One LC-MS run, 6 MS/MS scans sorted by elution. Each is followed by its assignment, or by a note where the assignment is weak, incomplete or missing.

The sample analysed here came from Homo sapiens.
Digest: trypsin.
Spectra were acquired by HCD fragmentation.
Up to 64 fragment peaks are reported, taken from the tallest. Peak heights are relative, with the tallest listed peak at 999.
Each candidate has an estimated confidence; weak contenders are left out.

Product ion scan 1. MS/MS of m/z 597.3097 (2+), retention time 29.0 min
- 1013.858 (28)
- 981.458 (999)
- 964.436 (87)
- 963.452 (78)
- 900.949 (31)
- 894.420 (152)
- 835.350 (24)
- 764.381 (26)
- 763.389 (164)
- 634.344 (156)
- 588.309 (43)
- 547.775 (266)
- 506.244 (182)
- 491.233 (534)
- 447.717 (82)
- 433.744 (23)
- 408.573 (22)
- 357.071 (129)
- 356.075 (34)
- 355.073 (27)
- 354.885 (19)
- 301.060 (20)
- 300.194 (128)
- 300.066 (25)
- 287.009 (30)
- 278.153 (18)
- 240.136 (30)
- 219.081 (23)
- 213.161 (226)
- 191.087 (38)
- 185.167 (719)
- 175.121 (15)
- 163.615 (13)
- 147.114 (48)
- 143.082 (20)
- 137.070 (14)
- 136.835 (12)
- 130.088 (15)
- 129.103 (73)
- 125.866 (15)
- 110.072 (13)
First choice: VISMEKGGNMK 0.70; VISMQ[+0.9840]KGGNMK 0.20
More than one sequence is compatible with the scan.
Interpreted peaks under the best match:
- 1013.858 (28) [unassigned]
- 981.458 (999) [y9]
- 964.436 (87) [y9-17]
- 963.452 (78) [y9-18]
- 900.949 (31) [unassigned]
- 894.420 (152) [y8]
- 835.350 (24) [unassigned]
- 764.381 (26) [unassigned]
- 763.389 (164) [y7]
- 634.344 (156) [y6]
- 588.309 (43) [precursor-18^2]
- 547.775 (266) [y10^2]
- 506.244 (182) [y5]
- 491.233 (534) [y9^2]
- 447.717 (82) [y8^2]
- 433.744 (23) [unassigned]
- 408.573 (22) [unassigned]
- 357.071 (129) [unassigned]
- 356.075 (34) [unassigned]
- 355.073 (27) [unassigned]
- 354.885 (19) [unassigned]
- 301.060 (20) [unassigned]
- 300.194 (128) [b3]
- 300.066 (25) [unassigned]
- 287.009 (30) [unassigned]
- 278.153 (18) [y2]
- 240.136 (30) [unassigned]
- 219.081 (23) [int SM]
- 213.161 (226) [b2]
- 191.087 (38) [int SM-28]
- 185.167 (719) [a2]
- 175.121 (15) [unassigned]
- 163.615 (13) [unassigned]
- 147.114 (48) [y1]
- 143.082 (20) [unassigned]
- 137.070 (14) [unassigned]
- 136.835 (12) [unassigned]
- 130.088 (15) [y1-17]
- 129.103 (73) [y1-18]
- 125.866 (15) [unassigned]
- 110.072 (13) [unassigned]

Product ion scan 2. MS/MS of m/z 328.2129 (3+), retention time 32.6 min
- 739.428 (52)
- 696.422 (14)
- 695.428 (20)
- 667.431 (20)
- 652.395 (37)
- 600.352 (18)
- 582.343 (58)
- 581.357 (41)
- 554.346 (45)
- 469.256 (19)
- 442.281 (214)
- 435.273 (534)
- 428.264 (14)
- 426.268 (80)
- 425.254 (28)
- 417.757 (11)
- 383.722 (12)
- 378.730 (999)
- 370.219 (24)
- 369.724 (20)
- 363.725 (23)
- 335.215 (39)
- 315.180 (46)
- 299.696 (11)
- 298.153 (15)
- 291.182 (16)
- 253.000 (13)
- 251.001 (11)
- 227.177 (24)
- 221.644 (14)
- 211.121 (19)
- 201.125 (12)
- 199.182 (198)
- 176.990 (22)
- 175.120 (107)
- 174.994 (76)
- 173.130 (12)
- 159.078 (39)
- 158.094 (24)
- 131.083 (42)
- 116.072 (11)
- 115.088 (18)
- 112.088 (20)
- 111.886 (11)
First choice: LLSARPGLR 0.99
Interpreted peaks:
- 739.428 (52) [y7-17]
- 696.422 (14) [unassigned]
- 695.428 (20) [b7]
- 667.431 (20) [a7]
- 652.395 (37) [y6-17]
- 600.352 (18) [unassigned]
- 582.343 (58) [unassigned]
- 581.357 (41) [y5-17]
- 554.346 (45) [unassigned]
- 469.256 (19) [unassigned]
- 442.281 (214) [y4]
- 435.273 (534) [y8^2]
- 428.264 (14) [int LSAR]
- 426.268 (80) [y8-18^2]
- 425.254 (28) [y4-17]
- 417.757 (11) [unassigned]
- 383.722 (12) [unassigned]
- 378.730 (999) [y7^2]
- 370.219 (24) [y7-17^2]
- 369.724 (20) [y7-18^2]
- 363.725 (23) [unassigned]
- 335.215 (39) [y6^2]
- 315.180 (46) [int SAR]
- 299.696 (11) [y5^2]
- 298.153 (15) [unassigned]
- 291.182 (16) [y5-17^2]
- 253.000 (13) [unassigned]
- 251.001 (11) [unassigned]
- 227.177 (24) [b2]
- 221.644 (14) [y4^2]
- 211.121 (19) [unassigned]
- 201.125 (12) [int LS]
- 199.182 (198) [a2]
- 176.990 (22) [unassigned]
- 175.120 (107) [y1]
- 174.994 (76) [unassigned]
- 173.130 (12) [int LS-28]
- 159.078 (39) [int SA]
- 158.094 (24) [y1-17]
- 131.083 (42) [int SA-28]
- 116.072 (11) [unassigned]
- 115.088 (18) [unassigned]
- 112.088 (20) [imm(R-17)]
- 111.886 (11) [unassigned]

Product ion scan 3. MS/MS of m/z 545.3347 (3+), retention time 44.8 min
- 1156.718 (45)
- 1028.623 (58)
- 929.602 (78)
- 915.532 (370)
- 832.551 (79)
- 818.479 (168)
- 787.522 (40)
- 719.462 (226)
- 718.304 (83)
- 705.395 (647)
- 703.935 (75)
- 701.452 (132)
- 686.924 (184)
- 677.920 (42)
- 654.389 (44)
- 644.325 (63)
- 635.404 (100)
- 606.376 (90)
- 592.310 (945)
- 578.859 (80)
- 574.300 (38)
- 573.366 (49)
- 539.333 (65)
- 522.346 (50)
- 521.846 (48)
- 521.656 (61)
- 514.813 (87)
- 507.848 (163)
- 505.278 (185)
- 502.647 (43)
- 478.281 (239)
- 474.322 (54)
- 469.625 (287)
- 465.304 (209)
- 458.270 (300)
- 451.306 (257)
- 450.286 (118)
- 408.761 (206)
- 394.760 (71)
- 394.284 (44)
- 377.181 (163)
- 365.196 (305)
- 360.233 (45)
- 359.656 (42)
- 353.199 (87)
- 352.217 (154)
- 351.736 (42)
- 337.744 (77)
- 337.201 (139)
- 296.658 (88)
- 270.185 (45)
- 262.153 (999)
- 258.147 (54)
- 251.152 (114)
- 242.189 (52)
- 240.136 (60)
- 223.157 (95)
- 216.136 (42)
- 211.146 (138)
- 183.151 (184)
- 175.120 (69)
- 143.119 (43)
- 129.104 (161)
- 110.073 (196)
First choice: AGVHIKLPLLSKDSR 0.99
Interpreted peaks:
- 1156.718 (45) [y10]
- 1028.623 (58) [y9]
- 929.602 (78) [b9]
- 915.532 (370) [y8]
- 832.551 (79) [unassigned]
- 818.479 (168) [y7]
- 787.522 (40) [unassigned]
- 719.462 (226) [b7]
- 718.304 (83) [unassigned]
- 705.395 (647) [y6]
- 703.935 (75) [y12^2]
- 701.452 (132) [b7-18]
- 686.924 (184) [b13^2]
- 677.920 (42) [b13-18^2]
- 654.389 (44) [int PLLSKD]
- 644.325 (63) [unassigned]
- 635.404 (100) [y11^2]
- 606.376 (90) [b6]
- 592.310 (945) [y5]
- 578.859 (80) [y10^2]
- 574.300 (38) [y5-18]
- 573.366 (49) [unassigned]
- 539.333 (65) [precursor-18^3]
- 522.346 (50) [b10^2 isotope]
- 521.846 (48) [b10^2]
- 521.656 (61) [y14^3]
- 514.813 (87) [y9^2]
- 507.848 (163) [unassigned]
- 505.278 (185) [y4]
- 502.647 (43) [y13^3]
- 478.281 (239) [b5]
- 474.322 (54) [unassigned]
- 469.625 (287) [y12^3]
- 465.304 (209) [b9^2]
- 458.270 (300) [y8^2]
- 451.306 (257) [unassigned]
- 450.286 (118) [a5]
- 408.761 (206) [b8^2]
- 394.760 (71) [unassigned]
- 394.284 (44) [unassigned]
- 377.181 (163) [y3]
- 365.196 (305) [b4]
- 360.233 (45) [b7^2]
- 359.656 (42) [unassigned]
- 353.199 (87) [y6^2]
- 352.217 (154) [unassigned]
- 351.736 (42) [unassigned]
- 337.744 (77) [unassigned]
- 337.201 (139) [a4]
- 296.658 (88) [y5^2]
- 270.185 (45) [unassigned]
- 262.153 (999) [y2]
- 258.147 (54) [unassigned]
- 251.152 (114) [int HI]
- 242.189 (52) [int IK]
- 240.136 (60) [unassigned]
- 223.157 (95) [int HI-28]
- 216.136 (42) [int SK]
- 211.146 (138) [int LP]
- 183.151 (184) [int LP-28]
- 175.120 (69) [y1]
- 143.119 (43) [unassigned]
- 129.104 (161) [unassigned]
- 110.073 (196) [imm(H)]

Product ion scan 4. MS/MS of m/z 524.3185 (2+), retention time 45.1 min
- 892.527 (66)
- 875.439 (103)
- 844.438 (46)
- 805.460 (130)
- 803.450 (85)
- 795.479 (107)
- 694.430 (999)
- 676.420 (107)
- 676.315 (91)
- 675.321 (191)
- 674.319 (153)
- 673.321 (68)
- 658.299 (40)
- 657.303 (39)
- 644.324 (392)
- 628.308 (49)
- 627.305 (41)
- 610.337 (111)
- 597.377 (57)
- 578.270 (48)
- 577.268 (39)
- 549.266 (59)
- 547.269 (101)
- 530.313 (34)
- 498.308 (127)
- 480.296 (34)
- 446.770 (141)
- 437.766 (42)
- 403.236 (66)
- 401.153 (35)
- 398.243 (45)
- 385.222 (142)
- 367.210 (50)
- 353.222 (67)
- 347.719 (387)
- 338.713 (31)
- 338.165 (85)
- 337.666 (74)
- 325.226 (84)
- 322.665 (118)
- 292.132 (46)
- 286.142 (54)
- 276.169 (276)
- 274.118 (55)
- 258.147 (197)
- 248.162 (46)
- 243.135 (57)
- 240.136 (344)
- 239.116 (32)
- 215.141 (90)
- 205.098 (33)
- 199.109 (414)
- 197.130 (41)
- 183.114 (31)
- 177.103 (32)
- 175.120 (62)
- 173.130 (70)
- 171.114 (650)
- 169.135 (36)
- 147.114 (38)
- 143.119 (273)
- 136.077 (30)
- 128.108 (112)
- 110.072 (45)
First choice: [+42.0106]-IPTPVIHTK 0.99
Interpreted peaks:
- 892.527 (66) [y8]
- 875.439 (103) [unassigned]
- 844.438 (46) [unassigned]
- 805.460 (130) [unassigned]
- 803.450 (85) [unassigned]
- 795.479 (107) [y7]
- 694.430 (999) [y6]
- 676.420 (107) [y6-18]
- 676.315 (91) [unassigned]
- 675.321 (191) [unassigned]
- 674.319 (153) [unassigned]
- 673.321 (68) [unassigned]
- 658.299 (40) [unassigned]
- 657.303 (39) [unassigned]
- 644.324 (392) [unassigned]
- 628.308 (49) [unassigned]
- 627.305 (41) [unassigned]
- 610.337 (111) [unassigned]
- 597.377 (57) [y5]
- 578.270 (48) [unassigned]
- 577.268 (39) [unassigned]
- 549.266 (59) [unassigned]
- 547.269 (101) [unassigned]
- 530.313 (34) [unassigned]
- 498.308 (127) [y4]
- 480.296 (34) [y4-18]
- 446.770 (141) [y8^2]
- 437.766 (42) [y8-18^2]
- 403.236 (66) [unassigned]
- 401.153 (35) [unassigned]
- 398.243 (45) [y7^2]
- 385.222 (142) [y3]
- 367.210 (50) [y3-18]
- 353.222 (67) [unassigned]
- 347.719 (387) [y6^2]
- 338.713 (31) [y6-18^2]
- 338.165 (85) [unassigned]
- 337.666 (74) [unassigned]
- 325.226 (84) [unassigned]
- 322.665 (118) [unassigned]
- 292.132 (46) [unassigned]
- 286.142 (54) [unassigned]
- 276.169 (276) [unassigned]
- 274.118 (55) [unassigned]
- 258.147 (197) [unassigned]
- 248.162 (46) [y2]
- 243.135 (57) [unassigned]
- 240.136 (344) [unassigned]
- 239.116 (32) [unassigned]
- 215.141 (90) [unassigned]
- 205.098 (33) [unassigned]
- 199.109 (414) [unassigned]
- 197.130 (41) [unassigned]
- 183.114 (31) [unassigned]
- 177.103 (32) [unassigned]
- 175.120 (62) [unassigned]
- 173.130 (70) [unassigned]
- 171.114 (650) [unassigned]
- 169.135 (36) [unassigned]
- 147.114 (38) [y1]
- 143.119 (273) [unassigned]
- 136.077 (30) [unassigned]
- 128.108 (112) [a1]
- 110.072 (45) [imm(H)]

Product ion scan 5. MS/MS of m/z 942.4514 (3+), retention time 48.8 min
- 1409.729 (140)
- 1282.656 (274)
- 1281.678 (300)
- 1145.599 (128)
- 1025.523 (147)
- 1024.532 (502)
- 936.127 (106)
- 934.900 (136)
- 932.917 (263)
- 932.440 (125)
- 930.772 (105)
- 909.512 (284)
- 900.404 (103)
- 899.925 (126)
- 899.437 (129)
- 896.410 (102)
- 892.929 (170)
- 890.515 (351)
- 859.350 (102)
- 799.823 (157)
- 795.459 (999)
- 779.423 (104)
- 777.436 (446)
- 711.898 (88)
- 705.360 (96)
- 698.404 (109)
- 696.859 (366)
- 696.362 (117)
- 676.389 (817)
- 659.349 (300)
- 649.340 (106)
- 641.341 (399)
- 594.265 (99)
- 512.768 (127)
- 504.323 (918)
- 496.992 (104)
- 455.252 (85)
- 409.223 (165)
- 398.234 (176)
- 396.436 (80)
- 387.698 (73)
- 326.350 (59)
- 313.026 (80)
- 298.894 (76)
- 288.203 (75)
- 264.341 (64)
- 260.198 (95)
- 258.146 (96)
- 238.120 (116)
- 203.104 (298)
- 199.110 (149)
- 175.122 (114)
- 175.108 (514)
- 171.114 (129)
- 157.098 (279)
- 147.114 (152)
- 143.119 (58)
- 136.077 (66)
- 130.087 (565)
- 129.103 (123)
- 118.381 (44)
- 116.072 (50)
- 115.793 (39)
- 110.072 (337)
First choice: [+42.0106]-TTPTGWTLDQC[+57.0215]IQTGVDNPGHPFIK 0.90
Interpreted peaks:
- 1409.729 (140) [y13]
- 1282.656 (274) [unassigned]
- 1281.678 (300) [y12]
- 1145.599 (128) [unassigned]
- 1025.523 (147) [unassigned]
- 1024.532 (502) [y9]
- 936.127 (106) [unassigned]
- 934.900 (136) [unassigned]
- 932.917 (263) [unassigned]
- 932.440 (125) [unassigned]
- 930.772 (105) [unassigned]
- 909.512 (284) [y8]
- 900.404 (103) [unassigned]
- 899.925 (126) [unassigned]
- 899.437 (129) [unassigned]
- 896.410 (102) [unassigned]
- 892.929 (170) [unassigned]
- 890.515 (351) [unassigned]
- 859.350 (102) [unassigned]
- 799.823 (157) [unassigned]
- 795.459 (999) [y7]
- 779.423 (104) [unassigned]
- 777.436 (446) [unassigned]
- 711.898 (88) [unassigned]
- 705.360 (96) [y13^2]
- 698.404 (109) [y6]
- 696.859 (366) [y13-17^2]
- 696.362 (117) [y13-18^2]
- 676.389 (817) [unassigned]
- 659.349 (300) [unassigned]
- 649.340 (106) [unassigned]
- 641.341 (399) [y12^2]
- 594.265 (99) [unassigned]
- 512.768 (127) [y9^2]
- 504.323 (918) [y4]
- 496.992 (104) [unassigned]
- 455.252 (85) [y8^2]
- 409.223 (165) [unassigned]
- 398.234 (176) [y7^2]
- 396.436 (80) [unassigned]
- 387.698 (73) [unassigned]
- 326.350 (59) [unassigned]
- 313.026 (80) [unassigned]
- 298.894 (76) [unassigned]
- 288.203 (75) [unassigned]
- 264.341 (64) [unassigned]
- 260.198 (95) [y2]
- 258.146 (96) [int TGV]
- 238.120 (116) [unassigned]
- 203.104 (298) [unassigned]
- 199.110 (149) [int TP]
- 175.122 (114) [unassigned]
- 175.108 (514) [unassigned]
- 171.114 (129) [int TP-28]
- 157.098 (279) [int GV]
- 147.114 (152) [y1]
- 143.119 (58) [unassigned]
- 136.077 (66) [unassigned]
- 130.087 (565) [y1-17]
- 129.103 (123) [y1-18]
- 118.381 (44) [unassigned]
- 116.072 (50) [a1]
- 115.793 (39) [unassigned]
- 110.072 (337) [imm(H)]

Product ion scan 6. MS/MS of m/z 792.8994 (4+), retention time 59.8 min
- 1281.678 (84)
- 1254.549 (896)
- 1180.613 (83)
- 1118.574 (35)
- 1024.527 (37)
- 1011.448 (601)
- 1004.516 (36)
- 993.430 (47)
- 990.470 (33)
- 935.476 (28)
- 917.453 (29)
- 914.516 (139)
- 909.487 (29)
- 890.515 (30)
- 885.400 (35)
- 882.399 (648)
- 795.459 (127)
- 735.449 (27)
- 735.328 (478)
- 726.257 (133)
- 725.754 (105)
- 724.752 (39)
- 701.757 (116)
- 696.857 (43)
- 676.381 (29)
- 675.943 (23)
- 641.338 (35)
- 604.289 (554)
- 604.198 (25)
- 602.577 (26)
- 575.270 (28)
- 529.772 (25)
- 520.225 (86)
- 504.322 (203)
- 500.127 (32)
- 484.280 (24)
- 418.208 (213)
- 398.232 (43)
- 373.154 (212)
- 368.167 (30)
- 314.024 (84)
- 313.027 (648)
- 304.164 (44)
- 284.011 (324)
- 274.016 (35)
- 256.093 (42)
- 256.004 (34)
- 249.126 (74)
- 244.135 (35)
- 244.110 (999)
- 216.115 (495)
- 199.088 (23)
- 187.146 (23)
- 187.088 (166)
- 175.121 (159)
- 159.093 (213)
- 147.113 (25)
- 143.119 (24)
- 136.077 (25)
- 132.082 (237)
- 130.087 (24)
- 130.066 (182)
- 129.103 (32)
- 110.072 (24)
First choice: FC[+57.0215]RGLKEVERLIQERGWEFMWNER 0.90
Interpreted peaks:
- 1281.678 (84) [unassigned]
- 1254.549 (896) [y9]
- 1180.613 (83) [unassigned]
- 1118.574 (35) [unassigned]
- 1024.527 (37) [unassigned]
- 1011.448 (601) [y7]
- 1004.516 (36) [unassigned]
- 993.430 (47) [y7-18]
- 990.470 (33) [unassigned]
- 935.476 (28) [unassigned]
- 917.453 (29) [unassigned]
- 914.516 (139) [unassigned]
- 909.487 (29) [unassigned]
- 890.515 (30) [unassigned]
- 885.400 (35) [unassigned]
- 882.399 (648) [y6]
- 795.459 (127) [unassigned]
- 735.449 (27) [unassigned]
- 735.328 (478) [y5]
- 726.257 (133) [unassigned]
- 725.754 (105) [unassigned]
- 724.752 (39) [unassigned]
- 701.757 (116) [unassigned]
- 696.857 (43) [unassigned]
- 676.381 (29) [unassigned]
- 675.943 (23) [unassigned]
- 641.338 (35) [unassigned]
- 604.289 (554) [y4]
- 604.198 (25) [unassigned]
- 602.577 (26) [unassigned]
- 575.270 (28) [unassigned]
- 529.772 (25) [unassigned]
- 520.225 (86) [int GWEF]
- 504.322 (203) [unassigned]
- 500.127 (32) [unassigned]
- 484.280 (24) [int LIQE]
- 418.208 (213) [y3]
- 398.232 (43) [unassigned]
- 373.154 (212) [int GWE]
- 368.167 (30) [y5^2]
- 314.024 (84) [unassigned]
- 313.027 (648) [unassigned]
- 304.164 (44) [y2]
- 284.011 (324) [unassigned]
- 274.016 (35) [unassigned]
- 256.093 (42) [unassigned]
- 256.004 (34) [unassigned]
- 249.126 (74) [unassigned]
- 244.135 (35) [unassigned]
- 244.110 (999) [int GW]
- 216.115 (495) [int GW-28]
- 199.088 (23) [unassigned]
- 187.146 (23) [unassigned]
- 187.088 (166) [unassigned]
- 175.121 (159) [y1]
- 159.093 (213) [imm(W)]
- 147.113 (25) [unassigned]
- 143.119 (24) [unassigned]
- 136.077 (25) [unassigned]
- 132.082 (237) [unassigned]
- 130.087 (24) [unassigned]
- 130.066 (182) [unassigned]
- 129.103 (32) [unassigned]
- 110.072 (24) [unassigned]